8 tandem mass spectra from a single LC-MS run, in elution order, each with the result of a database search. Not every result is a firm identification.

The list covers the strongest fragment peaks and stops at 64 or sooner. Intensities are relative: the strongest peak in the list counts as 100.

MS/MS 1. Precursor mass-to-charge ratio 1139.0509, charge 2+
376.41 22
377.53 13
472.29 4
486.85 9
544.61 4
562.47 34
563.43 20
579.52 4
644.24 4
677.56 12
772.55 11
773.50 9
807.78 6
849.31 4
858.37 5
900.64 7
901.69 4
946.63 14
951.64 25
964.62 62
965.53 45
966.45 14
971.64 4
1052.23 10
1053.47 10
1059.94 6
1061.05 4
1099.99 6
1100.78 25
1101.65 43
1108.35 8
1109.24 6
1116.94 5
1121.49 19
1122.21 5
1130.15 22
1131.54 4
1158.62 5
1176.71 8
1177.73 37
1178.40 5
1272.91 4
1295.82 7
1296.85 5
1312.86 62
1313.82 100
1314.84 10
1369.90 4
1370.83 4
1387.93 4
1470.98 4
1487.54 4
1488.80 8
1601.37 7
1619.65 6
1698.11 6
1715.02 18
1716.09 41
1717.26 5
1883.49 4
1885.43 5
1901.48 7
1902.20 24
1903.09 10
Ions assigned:
376.41  y1
544.61  y3-H2O
562.47  y3
677.56  y4
772.55  b4
900.64  b5
901.69  b5 M+1
946.63  y7-H2O
964.62  y7
965.53  y7 M+1
971.64  b6
1100.78  b7
1158.62  y9-H2O
1176.71  y9
1295.82  b9-NH3
1296.85  b9-NH3 M+1
1312.86  b9
1369.90  b10
1370.83  b10 M+1
1470.98  b11
1715.02  b13
ID: [TMT6plex]-QREEQAEPDGTEDADK[TMT6plex] as its M+1 isotope, 0.98
PTMs: a TMT 6/10/11-plex tag on the N-terminus and a TMT 6/10/11-plex tag on K16; Calculated monoisotopic mass: 2275.0970 Da; Taxon: Mus musculus

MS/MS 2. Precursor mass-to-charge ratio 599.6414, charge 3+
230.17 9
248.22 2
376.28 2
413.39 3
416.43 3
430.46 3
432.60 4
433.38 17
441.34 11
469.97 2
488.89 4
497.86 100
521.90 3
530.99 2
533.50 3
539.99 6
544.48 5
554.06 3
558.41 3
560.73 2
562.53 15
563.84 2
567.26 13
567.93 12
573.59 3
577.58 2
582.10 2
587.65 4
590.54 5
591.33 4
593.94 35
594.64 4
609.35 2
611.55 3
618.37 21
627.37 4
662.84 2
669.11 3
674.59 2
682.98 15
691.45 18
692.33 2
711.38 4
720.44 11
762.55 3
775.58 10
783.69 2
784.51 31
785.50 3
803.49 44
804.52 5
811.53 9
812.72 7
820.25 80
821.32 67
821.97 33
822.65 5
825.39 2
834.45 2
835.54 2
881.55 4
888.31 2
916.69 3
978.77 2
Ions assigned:
433.38  y2
441.34  y6^2+
497.86  y7^2+
544.48  y3-H2O
562.53  y3 or y8^2+
593.94  precursor-H2O^3+
618.37  b9^2+
691.45  y11^2+
711.38  b11^2+
775.58  a5
784.51  y5
803.49  b5
804.52  b5 M+1
881.55  y6
916.69  b6
ID: [TMT6plex]-WGSNELPAEEGK[TMT6plex] with a sodium ion in place of a proton (+21.982 Da) (unlocalised), 0.90
Taxon: Mus musculus

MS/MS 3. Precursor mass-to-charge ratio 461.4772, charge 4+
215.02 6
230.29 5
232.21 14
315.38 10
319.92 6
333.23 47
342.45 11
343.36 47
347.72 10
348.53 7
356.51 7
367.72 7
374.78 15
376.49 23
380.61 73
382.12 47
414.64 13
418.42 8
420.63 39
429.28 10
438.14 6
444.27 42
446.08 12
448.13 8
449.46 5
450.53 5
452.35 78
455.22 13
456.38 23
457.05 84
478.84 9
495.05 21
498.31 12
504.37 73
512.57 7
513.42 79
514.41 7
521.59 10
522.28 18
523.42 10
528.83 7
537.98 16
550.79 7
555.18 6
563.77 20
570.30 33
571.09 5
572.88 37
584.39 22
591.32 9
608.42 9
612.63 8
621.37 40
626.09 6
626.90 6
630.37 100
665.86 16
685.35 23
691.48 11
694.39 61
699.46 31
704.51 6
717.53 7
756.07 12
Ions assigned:
232.21  y2
315.38  a1
333.23  y3
343.36  b1
429.28  y7^2+
444.27  b7^2+
456.38  b2
457.05  precursor-H2O^4+
478.84  y8^2+
513.42  b3
514.41  b3 M+1
522.28  y9^2+
570.30  b9^2+
572.88  y10^2+
584.39  b4
591.32  y5
630.37  y11^2+
665.86  y12^2+
685.35  y13-H2O^2+
691.48  b11^2+
694.39  y13^2+
699.46  b5
704.51  y6
756.07  b12^2+
ID: [TMT6plex]-ILGADTSVDLEETGR, carrying a calcium ion in place of two protons (+37.947 Da) at an undetermined site, 0.90
Taxon: Mus musculus

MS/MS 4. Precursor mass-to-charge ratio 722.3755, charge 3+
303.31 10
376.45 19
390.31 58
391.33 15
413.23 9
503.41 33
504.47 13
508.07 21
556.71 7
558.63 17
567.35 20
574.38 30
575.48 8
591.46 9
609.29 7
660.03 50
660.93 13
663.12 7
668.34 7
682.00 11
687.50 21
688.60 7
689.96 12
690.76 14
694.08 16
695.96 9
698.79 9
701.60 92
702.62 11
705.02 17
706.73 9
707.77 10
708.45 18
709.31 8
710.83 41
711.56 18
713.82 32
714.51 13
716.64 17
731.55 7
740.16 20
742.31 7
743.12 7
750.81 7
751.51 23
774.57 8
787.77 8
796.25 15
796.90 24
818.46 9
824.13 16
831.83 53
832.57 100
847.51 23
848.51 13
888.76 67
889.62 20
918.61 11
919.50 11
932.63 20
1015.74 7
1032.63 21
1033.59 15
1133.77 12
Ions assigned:
303.31  y2
390.31  y3
391.33  y3 M+1
503.41  y4
504.47  y4 M+1
567.35  y10^2+ or b8^2+
574.38  y5
575.48  y5 M+1
660.03  b10^2+
687.50  y6
688.60  y6 M+1
716.64  precursor-H2O^3+
740.16  b11^2+
818.46  b5
831.83  b13^2+
847.51  y7
848.51  y7 M+1
888.76  b14^2+
918.61  y8
919.50  b6
1032.63  y9 or b7
1133.77  b8 or y10
ID: [TMT6plex]-PNYDVTLTNAC[Carbamidomethyl]IALSQR, 0.99
PTMs: a TMT 6/10/11-plex tag on the N-terminus and carbamidomethylation on C11; Calculated monoisotopic mass: 2164.1149 Da; Taxon: Mus musculus

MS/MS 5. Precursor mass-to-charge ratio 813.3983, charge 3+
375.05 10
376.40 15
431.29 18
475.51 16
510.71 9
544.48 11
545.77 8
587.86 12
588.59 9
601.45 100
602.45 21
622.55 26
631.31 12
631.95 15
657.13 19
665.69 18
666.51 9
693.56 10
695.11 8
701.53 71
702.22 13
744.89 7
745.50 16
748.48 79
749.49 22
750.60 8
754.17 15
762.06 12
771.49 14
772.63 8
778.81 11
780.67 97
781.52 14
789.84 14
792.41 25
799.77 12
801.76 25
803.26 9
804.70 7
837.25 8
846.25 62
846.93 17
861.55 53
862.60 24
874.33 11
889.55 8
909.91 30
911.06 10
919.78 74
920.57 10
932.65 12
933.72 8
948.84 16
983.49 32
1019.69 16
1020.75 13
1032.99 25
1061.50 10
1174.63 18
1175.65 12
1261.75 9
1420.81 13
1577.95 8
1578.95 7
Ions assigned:
375.05  y5^2+
376.40  y1
431.29  y6^2+
544.48  y3
545.77  y9^2+
601.45  y4
602.45  y4 M+1
622.55  b9-H2O^2+
631.31  b9^2+
701.53  b11-H2O^2+
744.89  b12-H2O^2+
748.48  y5
749.49  y5 M+1
754.17  b12^2+
780.67  b13-H2O^2+
846.25  b14^2+
861.55  y6
862.60  y6 M+1
889.55  b5
919.78  b15^2+
932.65  y7
933.72  y7 M+1
1019.69  y8
1020.75  y8 M+1
1061.50  b7
1174.63  b8
1175.65  b8 M+1
1261.75  b9
1577.95  b13
1578.95  b13 M+1
ID: [TMT6plex]-YFDSFGDLSSASAIM[Oxidation]GN[Ammonia-loss]AK[TMT6plex], 0.70 / anything else, 0.30

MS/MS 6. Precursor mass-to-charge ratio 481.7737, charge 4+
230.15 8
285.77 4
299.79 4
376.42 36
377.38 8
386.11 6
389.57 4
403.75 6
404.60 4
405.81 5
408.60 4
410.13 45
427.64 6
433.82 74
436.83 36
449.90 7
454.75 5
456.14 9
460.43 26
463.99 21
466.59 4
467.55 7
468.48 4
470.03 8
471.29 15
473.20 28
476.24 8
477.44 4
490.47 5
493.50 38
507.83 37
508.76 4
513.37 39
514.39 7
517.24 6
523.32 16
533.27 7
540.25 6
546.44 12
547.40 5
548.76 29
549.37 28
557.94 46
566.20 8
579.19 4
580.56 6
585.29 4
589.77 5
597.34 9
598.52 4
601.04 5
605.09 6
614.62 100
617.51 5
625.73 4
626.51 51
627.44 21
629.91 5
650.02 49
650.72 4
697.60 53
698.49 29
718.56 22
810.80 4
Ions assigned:
376.42  y1
377.38  y1 M+1
456.14  b2
471.29  y2-H2O
493.50  y7^2+
513.37  b3
514.39  b3 M+1
546.44  y3
547.40  y3 M+1
557.94  y8^2+
614.62  y9^2+
617.51  y4
626.51  b4
627.44  b4 M+1
650.02  y10^2+
697.60  b5
698.49  b5 M+1
718.56  b12^2+
ID: [TMT6plex]-ILGLAIESQDAGIK[TMT6plex] + a calcium ion in place of two protons (+37.947 Da) (site open), 0.90
Taxon: Mus musculus

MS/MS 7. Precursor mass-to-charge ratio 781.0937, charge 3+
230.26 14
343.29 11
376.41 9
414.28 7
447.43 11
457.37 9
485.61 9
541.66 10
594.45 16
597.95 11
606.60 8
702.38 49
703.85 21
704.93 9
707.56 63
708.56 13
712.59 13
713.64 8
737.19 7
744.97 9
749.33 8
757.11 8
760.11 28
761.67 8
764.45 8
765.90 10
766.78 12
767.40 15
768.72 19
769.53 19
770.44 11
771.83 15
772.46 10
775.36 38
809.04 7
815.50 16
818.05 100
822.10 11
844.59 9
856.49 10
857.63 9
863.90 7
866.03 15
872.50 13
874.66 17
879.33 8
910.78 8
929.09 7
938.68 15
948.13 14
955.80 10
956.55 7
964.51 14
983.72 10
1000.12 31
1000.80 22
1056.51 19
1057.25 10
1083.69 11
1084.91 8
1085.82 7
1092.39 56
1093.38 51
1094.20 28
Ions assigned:
343.29  b1
376.41  y1
414.28  b2
447.43  y2
457.37  a3
594.45  y3
702.38  y11^2+
707.56  y4
708.56  y4 M+1
712.59  b5
775.36  precursor-H2O^3+
809.04  b14-H2O^2+
815.50  y13^2+
818.05  b14^2+
844.59  y5
872.50  y14^2+
874.66  b15^2+
929.09  y15^2+
938.68  b7
948.13  b16^2+
964.51  y16^2+
983.72  b17^2+
1000.12  y17^2+
1083.69  y8-H2O
ID: [TMT6plex]-LAALNPESNTSGLDIFAK[TMT6plex], carrying a sodium ion in place of a proton (+21.982 Da) at an undetermined site, 0.90
Taxon: Mus musculus

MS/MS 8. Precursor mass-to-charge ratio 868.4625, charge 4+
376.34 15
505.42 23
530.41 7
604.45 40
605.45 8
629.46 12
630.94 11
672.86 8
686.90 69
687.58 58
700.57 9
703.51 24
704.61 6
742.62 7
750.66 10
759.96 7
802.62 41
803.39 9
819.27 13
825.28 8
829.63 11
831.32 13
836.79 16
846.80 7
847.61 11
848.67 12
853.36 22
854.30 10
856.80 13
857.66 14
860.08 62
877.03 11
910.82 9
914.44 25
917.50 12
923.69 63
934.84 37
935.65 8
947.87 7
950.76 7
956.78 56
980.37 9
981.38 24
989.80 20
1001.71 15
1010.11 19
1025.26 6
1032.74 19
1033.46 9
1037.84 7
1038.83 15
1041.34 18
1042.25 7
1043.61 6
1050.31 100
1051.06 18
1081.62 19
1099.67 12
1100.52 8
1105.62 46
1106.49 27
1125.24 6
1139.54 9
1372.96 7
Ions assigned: none made
ID: no reliable match

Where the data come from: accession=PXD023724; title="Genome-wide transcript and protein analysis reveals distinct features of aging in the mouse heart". Material from Mus musculus was analysed. Digest: trypsin. The fragmentation method was CID, and the measurements were made on Orbitrap Fusion. Fragments were measured at unit resolution, so match them within 0.5 m/z.